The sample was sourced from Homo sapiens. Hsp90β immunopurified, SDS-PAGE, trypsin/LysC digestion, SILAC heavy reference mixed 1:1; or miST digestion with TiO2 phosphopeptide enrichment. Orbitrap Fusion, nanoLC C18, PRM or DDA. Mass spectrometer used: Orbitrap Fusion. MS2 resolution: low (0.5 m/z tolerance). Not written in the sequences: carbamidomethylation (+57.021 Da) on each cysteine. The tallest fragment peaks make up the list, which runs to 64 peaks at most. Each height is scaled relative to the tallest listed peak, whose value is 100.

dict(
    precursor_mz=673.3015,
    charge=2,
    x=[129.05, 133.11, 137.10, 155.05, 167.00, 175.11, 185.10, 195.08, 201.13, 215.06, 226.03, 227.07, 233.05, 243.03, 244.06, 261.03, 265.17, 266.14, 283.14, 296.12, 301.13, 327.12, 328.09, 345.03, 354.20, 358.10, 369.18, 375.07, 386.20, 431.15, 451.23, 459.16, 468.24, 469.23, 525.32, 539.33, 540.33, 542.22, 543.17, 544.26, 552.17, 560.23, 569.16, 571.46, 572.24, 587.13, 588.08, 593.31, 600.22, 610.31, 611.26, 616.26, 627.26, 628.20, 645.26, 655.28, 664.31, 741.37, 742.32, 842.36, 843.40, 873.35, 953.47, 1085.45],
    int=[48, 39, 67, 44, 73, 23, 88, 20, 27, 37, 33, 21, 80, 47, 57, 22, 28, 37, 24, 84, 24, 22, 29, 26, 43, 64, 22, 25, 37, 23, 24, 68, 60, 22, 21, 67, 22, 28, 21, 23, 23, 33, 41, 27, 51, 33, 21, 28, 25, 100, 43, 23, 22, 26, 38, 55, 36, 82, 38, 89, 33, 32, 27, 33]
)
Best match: EMDQTMAANAQK(+8.01)
Conf.: confident, 99%
Molecular formula: C46[13C]6H88N14[15N]2O21S2
Monoisotopic mass: 1344.5893 Da
Precursor error: -0.7 ppm
Intensity explained: 46%
Cleavages seen: 9 of 11
Measured neutral mass: 1344.588 Da
Order taken from the database: E1-M2, D3-Q4
Assigned peaks:
m/z 137.10: y1-H2O
m/z 155.05: y1
m/z 233.05: a2
m/z 243.03: b2-H2O
m/z 261.03: b2
m/z 265.17: y2-H2O
m/z 283.14: y2
m/z 354.20: y3
m/z 358.10: b3-H2O
m/z 451.23: y4-NH3
m/z 468.24: y4
m/z 469.23: y4 13C
m/z 539.33: y5
m/z 540.33: y5 13C
m/z 587.13: b5-H2O
m/z 593.31: y6-NH3
m/z 610.31: y6
m/z 611.26: y6 13C
m/z 664.31: parent-H2O 2+
m/z 741.37: y7
m/z 742.32: y7 13C
m/z 842.36: y8
m/z 843.40: y8 13C
m/z 953.47: y9-NH3
m/z 1085.45: y10